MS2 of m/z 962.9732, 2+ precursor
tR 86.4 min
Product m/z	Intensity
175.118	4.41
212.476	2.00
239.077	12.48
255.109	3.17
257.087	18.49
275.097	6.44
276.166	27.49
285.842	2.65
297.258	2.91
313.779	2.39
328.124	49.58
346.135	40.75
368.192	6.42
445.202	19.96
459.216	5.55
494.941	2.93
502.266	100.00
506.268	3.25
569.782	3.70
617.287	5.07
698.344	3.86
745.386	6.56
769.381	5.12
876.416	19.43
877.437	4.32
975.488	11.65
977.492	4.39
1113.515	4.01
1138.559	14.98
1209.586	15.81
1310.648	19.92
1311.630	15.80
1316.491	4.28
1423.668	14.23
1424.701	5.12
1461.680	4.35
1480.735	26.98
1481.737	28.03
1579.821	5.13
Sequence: [Carbamyl]-GSSAVGLTAYVMKDPETR - very high
PTMs: carbamylation on the N-terminus
Molecular formula: C81H133N23O29S
Theoretical neutral mass: 1923.9360 Da
Source protein: DNA replication licensing factor MCM4 (MCM4, P33991)
Position in protein: 537-554
Protein's organism: Homo sapiens
Residues the ladder does not order: G1-S3, G6-L7, P15-E16
Matched peaks: 175.118 y1; 257.087 b3-H2O; 275.097 b3; 276.166 y2; 328.124 b4-H2O; 346.135 b4; 445.202 b5; 502.266 y4; 569.782 y9 2+; 617.287 y5; 698.344 b8-H2O; 745.386 y6; 769.381 b9-H2O; 876.416 y7; 975.488 y8; 1138.559 y9; 1209.586 y10; 1310.648 y11; 1423.668 b14; 1480.735 y13; 1481.737 y13 M+1; 1579.821 y14

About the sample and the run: The sample comes from Homo sapiens. Digestion was done with trypsin. The technique used to fragment the peptides was HCD.